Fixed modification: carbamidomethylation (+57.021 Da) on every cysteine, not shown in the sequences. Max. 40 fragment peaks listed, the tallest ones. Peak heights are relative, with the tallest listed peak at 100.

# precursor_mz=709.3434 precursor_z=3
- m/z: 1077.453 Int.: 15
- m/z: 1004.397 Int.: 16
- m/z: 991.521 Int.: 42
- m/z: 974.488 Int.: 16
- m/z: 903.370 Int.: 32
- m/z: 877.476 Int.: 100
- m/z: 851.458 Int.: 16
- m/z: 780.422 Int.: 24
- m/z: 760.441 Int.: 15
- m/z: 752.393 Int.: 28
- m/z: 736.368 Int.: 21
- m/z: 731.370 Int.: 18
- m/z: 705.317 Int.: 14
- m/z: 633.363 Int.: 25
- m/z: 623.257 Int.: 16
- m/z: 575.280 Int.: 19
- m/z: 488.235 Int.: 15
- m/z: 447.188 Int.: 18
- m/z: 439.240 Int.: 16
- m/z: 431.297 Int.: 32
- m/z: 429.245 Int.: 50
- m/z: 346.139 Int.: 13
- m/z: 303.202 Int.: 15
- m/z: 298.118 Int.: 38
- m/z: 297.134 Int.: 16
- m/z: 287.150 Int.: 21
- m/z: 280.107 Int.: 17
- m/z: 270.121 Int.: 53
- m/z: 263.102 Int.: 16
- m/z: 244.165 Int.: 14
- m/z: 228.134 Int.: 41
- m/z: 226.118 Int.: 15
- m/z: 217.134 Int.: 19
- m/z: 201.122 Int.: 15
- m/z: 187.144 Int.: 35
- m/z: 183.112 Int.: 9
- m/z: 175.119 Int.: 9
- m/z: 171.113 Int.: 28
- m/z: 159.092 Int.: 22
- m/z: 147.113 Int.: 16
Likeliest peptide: QWADGTFDTLNPFSDKGVK
How sure: probable, 90%
Elemental formula: C96H140N24O31
Mass error: -1.5 ppm
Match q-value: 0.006
Source protein: Family 5 extracellular solute-binding protein (HYPDE_37418, N0BGA0)
Protein positions: 66-84
Neutral mass: 2125.008 Da
Order not fixed by the main ion series: Q1-L10, S14-D15, G17-V18
Marked peaks: y1+ +K at 147.113 | y3+ +GV at 303.202 | y4+ +K at 431.297 | y6+ +SD at 633.363 | y7+ +F at 780.422 | y8+ +P at 877.476 | y8++ at 439.240 | y9+ +N at 991.521 | y9-NH3+ at 974.488 | b2-H2O+ at 297.134 | b2-NH3+ at 298.118 | b8-H2O+ at 903.370 | b9-H2O+ at 1004.397 | a2+ at 287.150 | internal LN at 228.134 | internal FD at 263.102 | internal PFSD at 447.188 | internal PFSDK at 575.280 | Imm-W at 159.092

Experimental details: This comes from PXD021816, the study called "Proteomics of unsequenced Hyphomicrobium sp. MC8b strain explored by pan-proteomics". The sample was prepared from Hyphomicrobium sp. MC8b. Cell pellets lysed in LDS buffer with bead beating; short SDS-PAGE, single gel band in-gel trypsin digestion; nanoLC C18 90-min gradient on Q Exactive HF, Top20 data-dependent HCD, label-free quantification. Experimental condition: strain: MC8b; material: cells; medium: mineral minimal medium; time: exponential phase; genome: PRJEB40967. The protease here was trypsin. The instrument used was Q Exactive HF.